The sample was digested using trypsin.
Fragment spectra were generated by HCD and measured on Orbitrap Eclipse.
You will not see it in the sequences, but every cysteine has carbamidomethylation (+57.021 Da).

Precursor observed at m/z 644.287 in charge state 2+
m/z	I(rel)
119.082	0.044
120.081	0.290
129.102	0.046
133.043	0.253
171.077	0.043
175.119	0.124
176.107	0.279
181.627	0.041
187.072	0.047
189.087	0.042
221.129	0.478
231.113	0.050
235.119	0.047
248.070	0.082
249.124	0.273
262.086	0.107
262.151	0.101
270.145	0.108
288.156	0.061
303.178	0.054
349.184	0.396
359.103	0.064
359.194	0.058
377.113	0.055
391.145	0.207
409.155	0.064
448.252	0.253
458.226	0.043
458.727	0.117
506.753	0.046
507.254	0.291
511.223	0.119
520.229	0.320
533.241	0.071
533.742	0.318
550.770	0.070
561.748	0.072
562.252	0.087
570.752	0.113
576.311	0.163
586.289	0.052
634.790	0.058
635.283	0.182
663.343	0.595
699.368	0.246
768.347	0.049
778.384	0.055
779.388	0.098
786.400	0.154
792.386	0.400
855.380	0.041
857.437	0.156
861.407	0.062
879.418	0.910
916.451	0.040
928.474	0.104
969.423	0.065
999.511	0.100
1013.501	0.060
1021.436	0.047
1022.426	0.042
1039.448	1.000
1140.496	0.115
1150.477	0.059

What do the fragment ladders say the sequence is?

The neutral mass calculated from the precursor m/z 644.287 and charge 2+ is 1286.559 Da.

y-ion series, C-terminus onward, starting at 19.018 (water plus a proton):
y1 175.119: +156.101 = R
y2 262.151: +87.032 = S
y3 349.184: +87.033 = S
y4 448.252: +99.068 = V
y5 576.311: +128.059 = Q
y6 663.343: +87.032 = S
y7 792.386: +129.043 = E
y8 879.418: +87.032 = S
y9 1039.448: +160.030 = C(+57.02)
y10 1140.496: +101.048 = T
The whole peptide (MH+) lies 147.07 above the last y ion, matching F

b ladder (N-terminus first), start = proton (1.007):
b2 249.124: +248.117 = a mass that would fit F + T
b3 409.155: +160.031 = C(+57.02)

FTCSESQVSSR, calculated mass 1286.556 Da, is the peptide that was matched.

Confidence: 0.99
Fragment annotation: 175.119 (y1); 262.151 (y2); 349.184 (y3); 448.252 (y4); 576.311 (y5); 663.343 (y6); 792.386 (y7); 879.418 (y8); 1039.448 (y9); 520.229 (y9++); 1140.496 (y10); 570.752 (y10++); 249.124 (b2); 409.155 (b3); 861.407 (y8-H2O); 1021.436 (y9-H2O); 1022.426 (y9-NH3); 511.223 (y9-H2O++); 561.748 (y10-H2O++); 231.113 (b2-H2O); 391.145 (b3-H2O); 221.129 (a2); 635.283 (p-H2O++); 248.070 (internal CS); 262.086 (internal TC); 359.103 (internal CSE-H2O); 377.113 (internal CSE); 120.081 (imm(F)); 133.043 (imm(C(cam))); 562.252 (y10-H2O++ iso1)